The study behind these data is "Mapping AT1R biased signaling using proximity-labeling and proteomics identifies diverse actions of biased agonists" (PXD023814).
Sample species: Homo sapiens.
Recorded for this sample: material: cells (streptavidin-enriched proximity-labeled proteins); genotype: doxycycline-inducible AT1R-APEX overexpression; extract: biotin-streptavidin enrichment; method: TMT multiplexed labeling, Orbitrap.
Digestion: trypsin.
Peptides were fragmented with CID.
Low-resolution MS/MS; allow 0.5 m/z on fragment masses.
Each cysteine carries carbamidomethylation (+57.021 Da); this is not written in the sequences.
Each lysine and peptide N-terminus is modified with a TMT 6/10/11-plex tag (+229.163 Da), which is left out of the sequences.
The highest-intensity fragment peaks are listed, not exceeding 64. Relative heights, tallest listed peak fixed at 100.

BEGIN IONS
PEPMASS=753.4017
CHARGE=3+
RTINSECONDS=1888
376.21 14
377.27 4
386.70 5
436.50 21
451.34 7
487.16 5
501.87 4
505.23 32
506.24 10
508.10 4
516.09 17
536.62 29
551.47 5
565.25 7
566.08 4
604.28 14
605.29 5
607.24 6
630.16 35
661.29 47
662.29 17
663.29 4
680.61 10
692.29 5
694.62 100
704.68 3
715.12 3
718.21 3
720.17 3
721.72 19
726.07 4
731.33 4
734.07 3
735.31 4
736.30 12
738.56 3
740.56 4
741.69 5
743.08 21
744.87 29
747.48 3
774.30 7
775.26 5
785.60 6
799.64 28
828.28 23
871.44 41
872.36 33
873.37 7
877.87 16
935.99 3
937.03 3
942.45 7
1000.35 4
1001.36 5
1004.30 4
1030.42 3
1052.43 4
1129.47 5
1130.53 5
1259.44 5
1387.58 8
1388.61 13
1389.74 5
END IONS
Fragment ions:
376.21	y1 +K
505.23	y2 +E
604.28	y3 +V
661.29	y4 +G
871.44	y6 +PL
436.50	y6^2+
386.70	b5^2+
451.34	b6^2+ +E
1030.42	b7 +E
516.09	b7^2+
630.16	b9^2+ +VE
1387.58	b10 +E
694.62	b10^2+
743.08	b11^2+ +P
828.28	b13^2+ +LG
877.87	b14^2+ +V
487.16	y2-H2O
799.64	b12^2+ or y12-H2O^2+
377.27	y1 isotope
506.24	y2 isotope
605.29	y3 isotope
662.29	y4 isotope
Leading candidate: RGAEEEEVEEPLGVEK, very strong
Modified residues: only the fixed ones | Theoretical neutral mass: 2257.1844 Da | Mass error: -0.5 ppm | Matched intensity: 61% | Bond coverage: 10 of 15 | Organism: Homo sapiens | Order not fixed by the main ion series: R1-E5, V8-E9